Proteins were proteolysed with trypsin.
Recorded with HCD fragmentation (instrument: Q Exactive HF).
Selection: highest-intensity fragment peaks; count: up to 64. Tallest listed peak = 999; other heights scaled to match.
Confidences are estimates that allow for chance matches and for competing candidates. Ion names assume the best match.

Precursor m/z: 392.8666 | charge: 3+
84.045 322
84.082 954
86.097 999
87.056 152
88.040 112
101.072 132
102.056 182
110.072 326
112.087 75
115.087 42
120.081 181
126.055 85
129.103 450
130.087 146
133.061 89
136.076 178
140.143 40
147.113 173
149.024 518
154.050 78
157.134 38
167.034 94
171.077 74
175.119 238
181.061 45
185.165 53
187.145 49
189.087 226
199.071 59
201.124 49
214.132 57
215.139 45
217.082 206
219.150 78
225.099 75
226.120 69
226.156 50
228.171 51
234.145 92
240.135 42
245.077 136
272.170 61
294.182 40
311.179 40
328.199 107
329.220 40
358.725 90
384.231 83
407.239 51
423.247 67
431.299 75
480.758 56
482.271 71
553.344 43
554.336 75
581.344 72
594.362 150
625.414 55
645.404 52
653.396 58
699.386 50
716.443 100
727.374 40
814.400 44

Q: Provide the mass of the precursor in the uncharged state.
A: Take the m/z, subtract 1.00728, multiply what remains by 3, and you get 1175.578 Da.

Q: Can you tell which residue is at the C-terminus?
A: Residue: lysine (K).

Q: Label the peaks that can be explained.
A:
| m/z | ion |
|---|---|
| 147.113 | y1 |
| 234.145 | y2 |
| 645.404 | y6 |
| 716.443 | y7 |
| 358.725 | y7^2+ |
| 423.247 | y8^2+ |
| 480.758 | y9^2+ |
| 217.082 | b2 |
| 129.103 | y1-18 |
| 130.087 | y1-17 |
| 199.071 | b2-18 |
| 189.087 | a2 |
| 84.045 | imm(E-18) |
| 84.082 | imm(K-17) |
| 86.097 | imm(L/I) |
| 88.040 | imm(D) |
| 102.056 | imm(E) |
| 112.087 | imm(R-17) |

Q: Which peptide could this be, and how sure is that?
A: SEDEAIRAASK (prob. 0.99)

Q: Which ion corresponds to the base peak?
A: m/z 86.097 is identified as imm(L/I), representing the immonium ion of leucine or isoleucine.

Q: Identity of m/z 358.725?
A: Identity of m/z 358.725: y7^2+ - the last 7 residues (AIRAASK), charge 2+.